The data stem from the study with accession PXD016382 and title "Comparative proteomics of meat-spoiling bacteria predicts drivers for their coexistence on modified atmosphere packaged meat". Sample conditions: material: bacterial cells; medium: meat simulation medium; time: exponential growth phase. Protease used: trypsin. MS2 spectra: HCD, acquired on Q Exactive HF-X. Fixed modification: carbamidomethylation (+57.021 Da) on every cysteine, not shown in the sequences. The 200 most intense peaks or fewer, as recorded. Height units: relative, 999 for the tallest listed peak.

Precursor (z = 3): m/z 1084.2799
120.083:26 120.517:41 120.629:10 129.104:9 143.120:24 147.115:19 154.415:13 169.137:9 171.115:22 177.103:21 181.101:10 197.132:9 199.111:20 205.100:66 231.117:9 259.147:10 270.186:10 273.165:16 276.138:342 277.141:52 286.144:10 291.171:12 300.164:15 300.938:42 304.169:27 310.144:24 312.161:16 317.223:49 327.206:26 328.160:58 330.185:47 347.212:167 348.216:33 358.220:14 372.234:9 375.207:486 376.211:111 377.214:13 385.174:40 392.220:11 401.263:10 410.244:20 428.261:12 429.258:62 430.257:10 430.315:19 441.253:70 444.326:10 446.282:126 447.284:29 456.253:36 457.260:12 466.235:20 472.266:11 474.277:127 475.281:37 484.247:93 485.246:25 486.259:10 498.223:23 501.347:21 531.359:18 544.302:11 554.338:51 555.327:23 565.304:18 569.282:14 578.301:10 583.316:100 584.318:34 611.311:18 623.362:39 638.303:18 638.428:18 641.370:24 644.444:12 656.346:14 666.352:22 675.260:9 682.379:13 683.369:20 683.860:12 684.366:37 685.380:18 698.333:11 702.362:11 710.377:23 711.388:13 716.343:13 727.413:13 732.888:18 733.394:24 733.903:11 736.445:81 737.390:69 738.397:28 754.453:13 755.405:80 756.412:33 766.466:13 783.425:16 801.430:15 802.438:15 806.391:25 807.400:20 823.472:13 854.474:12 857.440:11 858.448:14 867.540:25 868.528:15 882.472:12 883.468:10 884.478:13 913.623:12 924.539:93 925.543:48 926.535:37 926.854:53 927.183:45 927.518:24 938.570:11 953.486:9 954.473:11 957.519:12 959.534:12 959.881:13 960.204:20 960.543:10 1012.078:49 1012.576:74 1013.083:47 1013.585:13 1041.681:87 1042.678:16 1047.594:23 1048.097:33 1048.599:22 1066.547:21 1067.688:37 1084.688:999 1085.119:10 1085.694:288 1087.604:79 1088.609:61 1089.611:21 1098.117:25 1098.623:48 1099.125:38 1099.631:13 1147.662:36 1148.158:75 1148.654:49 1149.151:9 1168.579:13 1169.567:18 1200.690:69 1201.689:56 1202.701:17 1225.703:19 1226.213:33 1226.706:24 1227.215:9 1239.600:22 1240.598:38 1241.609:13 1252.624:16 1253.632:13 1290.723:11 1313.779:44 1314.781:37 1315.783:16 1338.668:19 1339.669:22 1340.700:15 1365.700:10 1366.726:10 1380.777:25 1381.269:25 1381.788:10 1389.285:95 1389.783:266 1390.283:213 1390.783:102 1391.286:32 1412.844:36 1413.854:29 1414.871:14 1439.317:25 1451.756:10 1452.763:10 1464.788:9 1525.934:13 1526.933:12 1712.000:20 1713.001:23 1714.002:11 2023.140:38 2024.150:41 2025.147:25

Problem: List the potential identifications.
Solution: {"GFAVVPTEGVVTAPVDGEIVILYGTQHAIGIK": "confident"}

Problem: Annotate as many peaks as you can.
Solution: 147.115 y1 | 317.223 y3 | 501.347 y5 | 766.466 y7 | 924.539 y9 | 1087.604 y10 | 544.302 y10^2+ | 1200.690 y11 | 1313.779 y12 | 1412.844 y13 | 1525.934 y14 | 1712.000 y16 | 2023.140 y19 | 1012.078 y19^2+ | 1047.594 y20^2+ | 1098.117 y21^2+ | 1147.662 y22^2+ | 1225.703 y24^2+ | 1389.285 y27^2+ | 205.100 b2 | 276.138 b3 | 375.207 b4 | 474.277 b5 | 801.430 b8 | 858.448 b9 | 957.519 b10 | 129.104 y1-H2O | 1366.726 b27-H2O^2+ | 177.103 a2 | 347.212 a4 | 446.282 a5 | 270.186 int(AVV) | 286.144 int(EGV) | 312.161 int(PVD) | 385.174 int(PTEG) | 484.247 int(PTEGV) | 498.223 int(PVDGE) | 583.316 int(PTEGVV) | 611.311 int(PVDGEI) | 120.083 immonium F | 277.141 b3 13C | 348.216 a4 13C | 376.211 b4 13C | 377.214 b4 13C2 | 447.284 a5 13C | 475.281 b5 13C | 485.246 int(PTEGV) 13C | 584.318 int(PTEGVV) 13C | 802.438 b8 13C | 925.543 y9 13C | 1012.576 y19^2+ 13C | 1013.083 y19^2+ 13C2 | 1013.585 y19^2+ 13C3 | 1048.097 y20^2+ 13C | 1048.599 y20^2+ 13C2 | 1088.609 y10 13C | 1089.611 y10 13C2 | 1098.623 y21^2+ 13C | 1099.125 y21^2+ 13C2 | 1099.631 y21^2+ 13C3 | 1148.158 y22^2+ 13C | 1148.654 y22^2+ 13C2 | 1149.151 y22^2+ 13C3 | 1201.689 y11 13C | 1202.701 y11 13C2 | 1226.213 y24^2+ 13C | 1226.706 y24^2+ 13C2 | 1227.215 y24^2+ 13C3 | 1314.781 y12 13C | 1315.783 y12 13C2 | 1389.783 y27^2+ 13C | 1390.283 y27^2+ 13C2 | 1390.783 y27^2+ 13C3 | 1413.854 y13 13C | 1526.933 y14 13C | 1713.001 y16 13C | 1714.002 y16 13C2 | 2024.150 y19 13C | 2025.147 y19 13C2

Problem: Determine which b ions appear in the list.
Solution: b2, b3, b4, b5, b8, b9 and b10.